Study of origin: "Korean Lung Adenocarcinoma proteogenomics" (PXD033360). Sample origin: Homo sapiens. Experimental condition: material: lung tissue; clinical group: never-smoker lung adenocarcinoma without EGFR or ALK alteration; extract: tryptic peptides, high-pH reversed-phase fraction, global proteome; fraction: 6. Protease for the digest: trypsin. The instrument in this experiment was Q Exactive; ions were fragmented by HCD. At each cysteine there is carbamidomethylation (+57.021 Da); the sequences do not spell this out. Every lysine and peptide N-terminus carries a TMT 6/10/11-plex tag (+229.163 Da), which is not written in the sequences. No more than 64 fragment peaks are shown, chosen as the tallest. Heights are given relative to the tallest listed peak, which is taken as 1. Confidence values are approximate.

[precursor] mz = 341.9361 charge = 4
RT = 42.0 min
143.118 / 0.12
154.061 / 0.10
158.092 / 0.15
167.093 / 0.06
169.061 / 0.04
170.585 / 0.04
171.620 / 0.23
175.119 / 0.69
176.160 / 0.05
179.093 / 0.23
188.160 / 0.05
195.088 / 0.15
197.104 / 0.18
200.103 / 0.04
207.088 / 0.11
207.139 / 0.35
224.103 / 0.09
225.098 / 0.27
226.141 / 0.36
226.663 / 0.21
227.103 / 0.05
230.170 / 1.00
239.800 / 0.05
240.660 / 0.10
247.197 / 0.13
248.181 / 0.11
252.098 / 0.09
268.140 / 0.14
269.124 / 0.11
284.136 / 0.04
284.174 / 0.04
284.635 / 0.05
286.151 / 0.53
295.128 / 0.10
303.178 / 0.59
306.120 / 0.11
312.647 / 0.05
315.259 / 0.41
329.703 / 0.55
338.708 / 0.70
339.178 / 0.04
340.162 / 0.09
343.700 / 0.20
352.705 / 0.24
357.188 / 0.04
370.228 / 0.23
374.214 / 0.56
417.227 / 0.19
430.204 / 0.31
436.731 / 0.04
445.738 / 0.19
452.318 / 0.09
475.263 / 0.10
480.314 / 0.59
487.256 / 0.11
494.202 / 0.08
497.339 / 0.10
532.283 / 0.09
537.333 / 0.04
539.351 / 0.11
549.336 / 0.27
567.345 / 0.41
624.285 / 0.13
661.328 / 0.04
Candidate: IHSHEGTAQR
Certainty: 0.99
PTMs: only the fixed ones | Theoretical neutral mass: 1363.7160 Da | Error: -0.5 ppm | Matched intensity: 58% | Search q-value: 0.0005 | Protein match: Envoplakin (EVPL, Q92817) | Protein's organism: Homo sapiens | Residues the ladder does not order: I1-H2
Peaks accounted for: y1-NH3 = 158.092 | y1 = 175.119 | internal HS-CO = 197.104 | internal AQ = 200.103 | internal HS-H2O = 207.088 | internal HS = 225.098 | intact tag = 230.170 | b2 2+ = 240.660 | b3 2+ = 284.174 | y2-NH3 = 286.151 | y2 = 303.178 | a1 = 315.259 | b4-H2O 2+ = 343.700 | b4 2+ = 352.705 | y3-NH3 = 357.188 | y3 = 374.214 | b5 2+ = 417.227 | b6-H2O 2+ = 436.731 | b6 2+ = 445.738 | a2 = 452.318 | y4 = 475.263 | b2 = 480.314 | b7-H2O 2+ = 487.256 | y5 = 532.283 | a3 = 539.351 | b3-H2O = 549.336 | b3 = 567.345 | y6 = 661.328